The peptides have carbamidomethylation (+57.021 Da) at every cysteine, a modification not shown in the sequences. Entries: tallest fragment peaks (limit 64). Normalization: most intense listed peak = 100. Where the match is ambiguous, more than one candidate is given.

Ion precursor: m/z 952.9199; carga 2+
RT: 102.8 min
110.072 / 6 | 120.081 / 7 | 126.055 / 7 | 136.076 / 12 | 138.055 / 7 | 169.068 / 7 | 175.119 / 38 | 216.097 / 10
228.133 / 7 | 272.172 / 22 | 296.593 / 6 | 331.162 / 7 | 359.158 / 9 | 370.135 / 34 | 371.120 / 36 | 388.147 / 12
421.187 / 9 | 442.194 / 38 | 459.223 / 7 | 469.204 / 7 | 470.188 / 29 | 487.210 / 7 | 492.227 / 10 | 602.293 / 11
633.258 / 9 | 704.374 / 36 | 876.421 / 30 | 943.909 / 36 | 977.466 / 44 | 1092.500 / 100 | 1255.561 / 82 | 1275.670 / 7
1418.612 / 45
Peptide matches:
1. QSGDVYYN[Deamidated]TGDVLAMDR (confidence 99%)
Modifications: deamidation on N8
Formula: C80H121N21O31S
Share of listed intensity explained: 81%
Backbone bonds with an ion: 11 of 16
Protein: Long-chain fatty acid transport protein 5 (SLC27A5, Q9Y2P5)
Organism: Homo sapiens
Labelled peaks: 175.119 y1, 421.187 y3, 492.227 y4, 704.374 y6, 876.421 y8, 977.466 y9, 1092.500 y10, 1255.561 y11, 1418.612 y12, 216.097 b2, 388.147 b4, 487.210 b5, 370.135 b4-18, 371.120 b4-17, 469.204 b5-18, 470.188 b5-17, 633.258 b6-17, 943.909 precursor-18^2, 359.158 internal-SGDV, 136.076 Y immonium

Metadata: The biological source of the sample is Homo sapiens. The digestion used trypsin. Fragmentation mode: HCD.